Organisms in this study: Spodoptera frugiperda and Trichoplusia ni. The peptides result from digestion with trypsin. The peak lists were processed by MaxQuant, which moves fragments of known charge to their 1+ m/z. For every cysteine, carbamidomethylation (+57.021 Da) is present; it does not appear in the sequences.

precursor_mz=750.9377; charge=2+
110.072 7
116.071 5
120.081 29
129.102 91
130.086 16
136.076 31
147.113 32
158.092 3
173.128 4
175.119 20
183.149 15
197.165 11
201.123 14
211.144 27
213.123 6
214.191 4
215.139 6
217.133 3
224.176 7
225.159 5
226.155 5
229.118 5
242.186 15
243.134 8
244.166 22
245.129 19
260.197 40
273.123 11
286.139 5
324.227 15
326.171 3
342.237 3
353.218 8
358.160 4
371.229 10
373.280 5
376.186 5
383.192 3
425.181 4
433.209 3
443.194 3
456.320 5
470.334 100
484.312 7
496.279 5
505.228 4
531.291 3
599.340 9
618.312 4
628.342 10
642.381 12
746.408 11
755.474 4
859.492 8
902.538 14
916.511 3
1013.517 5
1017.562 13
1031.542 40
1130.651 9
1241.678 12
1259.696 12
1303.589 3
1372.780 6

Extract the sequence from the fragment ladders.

Charge 2+ and m/z 750.9377 put the neutral mass of the precursor at 1499.861 Da.

y-ion series, C-terminus onward, starting at 19.018 (water plus a proton):
y1 147.113: +128.095 = K
y2 260.197: +113.084 = L/I
y3 373.280: +113.083 = L/I
y4 470.334: +97.054 = P
y6 642.381: +172.047 = possibly D + G (order not shown)
y8 902.538: +260.157 = possibly F + L/I (order not shown)
y9 1017.562: +115.024 = D
y10 1130.651: +113.089 = L/I
y11 1259.696: +129.045 = E
y12 1372.780: +113.084 = L/I
Spacing between the final y ion and MH+: 128.09 = K

From the N-terminus, the b series, with one proton (1.007) as its origin:
b2 242.186: +241.179 = possibly K + L/I (order not shown)
b3 371.229: +129.043 = E
b4 484.312: +113.083 = L/I
b5 599.340: +115.028 = D
b6 746.408: +147.068 = F
b7 859.492: +113.084 = L/I
b8 916.511: +57.019 = G
b9 1031.542: +115.031 = D
b11 1241.678: +210.136 = possibly L/I + P (order not shown)
Delta (MH+ - H2O - last b): 241.18 = possibly K + L/I (order not shown)

Spectrum assigned to KLELDFLGDPLLK (calc. 1499.860 Da). These steps cannot tell L from I.

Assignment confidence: 99%
Matched peaks:
y4+: 470.334
y1-H2O+: 129.102
b9+: 1031.542
y2+: 260.197
y1+: 147.113
immonium F: 120.081
internal-PL: 211.144
y1-NH3+: 130.086
internal-PLL: 324.227
b2+: 242.186
internal-PL-CO: 183.149
internal-LD-CO: 201.123
y8+: 902.538
y9+: 1017.562
y6+: 642.381
y11+: 1259.696
b11+: 1241.678
b6+: 746.408
b3+: 371.229
b5+: 599.340
y10+: 1130.651
internal-LE: 243.134
b7+: 859.492
b3-H2O+: 353.218
b2-H2O+: 224.176
b4+: 484.312
y12+: 1372.780
internal-LE-CO: 215.139
internal-LDF: 376.186
y3+: 373.280
internal-LD: 229.118
internal-LGD: 286.139
b2-NH3+: 225.159
a4+: 456.320
internal-ELDF: 505.228
internal-ELD: 358.160
a2+: 214.191
b8+: 916.511
internal-DFLG: 433.209
internal-LGDP: 383.192
internal-DPL: 326.171